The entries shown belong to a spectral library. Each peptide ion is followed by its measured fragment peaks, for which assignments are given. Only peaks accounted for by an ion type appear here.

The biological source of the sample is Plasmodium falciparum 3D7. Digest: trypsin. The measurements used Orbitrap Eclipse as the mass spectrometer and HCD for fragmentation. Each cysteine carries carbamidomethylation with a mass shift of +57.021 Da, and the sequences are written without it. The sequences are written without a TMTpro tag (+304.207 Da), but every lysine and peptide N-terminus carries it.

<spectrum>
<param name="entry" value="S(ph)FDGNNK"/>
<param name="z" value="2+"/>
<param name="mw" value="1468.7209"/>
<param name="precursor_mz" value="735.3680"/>
<mass>305.214 451.320 521.305 565.363 636.332 679.406 686.380 807.396 851.455 921.439 998.523</mass>
<int>506 378 111 239 440 88 999 121 120 149 111</int>
<label>"whole tag" "y1" "b2-H3PO4" "y2" "b3-H3PO4" "y3" "precursor-H3PO4++" "b5-H3PO4" "y5" "b6-H3PO4" "y6"</label>
</spectrum>
Confidence: very strong, 99%

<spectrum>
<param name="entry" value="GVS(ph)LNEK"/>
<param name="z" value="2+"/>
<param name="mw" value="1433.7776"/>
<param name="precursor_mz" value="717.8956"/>
<mass>305.214 362.236 433.310 451.320 461.304 530.326 580.363 643.410 668.908 694.406 757.453 807.490 876.511 886.496</mass>
<int>235 207 98 252 165 199 121 107 999 163 131 91 140 138</int>
<label>"whole tag" "b1" "a2" "y1" "b2" "b3-H3PO4" "y2" "b4-H3PO4" "precursor-H3PO4++" "y3" "b5-H3PO4" "y4" "y5-H3PO4" "b6-H3PO4"</label>
</spectrum>
Confidence: very strong, 99%

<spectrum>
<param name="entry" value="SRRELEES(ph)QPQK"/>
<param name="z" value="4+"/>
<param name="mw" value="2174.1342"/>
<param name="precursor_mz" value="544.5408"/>
<mass>226.119 305.215 330.206 338.720 352.728 359.212 402.225 451.320 529.800 538.313 562.353 579.379 594.321 602.835 637.345 676.432 701.375</mass>
<int>100 136 151 292 94 119 137 999 131 154 382 362 95 228 510 364 505</int>
<label>"int(QP)" "whole tag" "y3-NH3++" "y3++" "b3++" "b6+++" "b7+++" "y1" "b6-NH3++" "b6++" "y2-NH3" "y2" "b7-NH3++" "b7++" "b8-H3PO4++" "y3" "b9-H3PO4++"</label>
</spectrum>
Confidence: very strong, 99%

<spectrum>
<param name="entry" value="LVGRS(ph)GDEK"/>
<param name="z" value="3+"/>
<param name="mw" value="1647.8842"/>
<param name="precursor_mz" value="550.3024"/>
<mass>305.215 418.299 451.321 517.368 517.645 580.364 695.395</mass>
<int>915 544 999 310 875 452 495</int>
<label>"whole tag" "b1" "y1" "b2" "precursor-H3PO4+++" "y2" "y3"</label>
</spectrum>
Confidence: very strong, 99%

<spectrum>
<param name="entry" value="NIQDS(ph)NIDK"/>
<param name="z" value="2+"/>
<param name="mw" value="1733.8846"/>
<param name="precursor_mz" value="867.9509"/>
<mass>305.214 391.263 419.257 451.320 504.346 532.342 566.347 660.400 679.431 775.427 793.473 818.961 844.447 862.495 958.490 977.521 1071.575 1105.581 1186.601</mass>
<int>613 160 938 999 332 522 516 394 152 511 146 844 135 270 230 274 111 139 319</int>
<label>"whole tag" "a1" "b1" "y1" "a2" "b2" "y2" "b3" "y3" "b4" "y4" "precursor-H3PO4++" "b5-H3PO4" "y5-H3PO4" "b6-H3PO4" "y6-H3PO4" "b7-H3PO4" "y7-H3PO4" "b8-H3PO4"</label>
</spectrum>
Confidence: very strong, 99%

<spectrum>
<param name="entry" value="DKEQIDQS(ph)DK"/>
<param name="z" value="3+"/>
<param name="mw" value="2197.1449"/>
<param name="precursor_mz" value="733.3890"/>
<mass>305.215 420.242 451.321 491.298 555.327 566.348 611.869 635.370 669.382 700.731 763.428 825.436 878.456 1109.646 1337.756</mass>
<int>746 500 999 322 565 354 150 252 657 571 518 182 353 151 188</int>
<label>"whole tag" "b1" "y1" "b3++" "b4++" "y2" "b5++" "y3-H3PO4" "b6++" "precursor-H3PO4+++" "y4-H3PO4" "b9-H3PO4++" "y5-H3PO4" "b4" "b6"</label>
</spectrum>
Confidence: very strong, 99%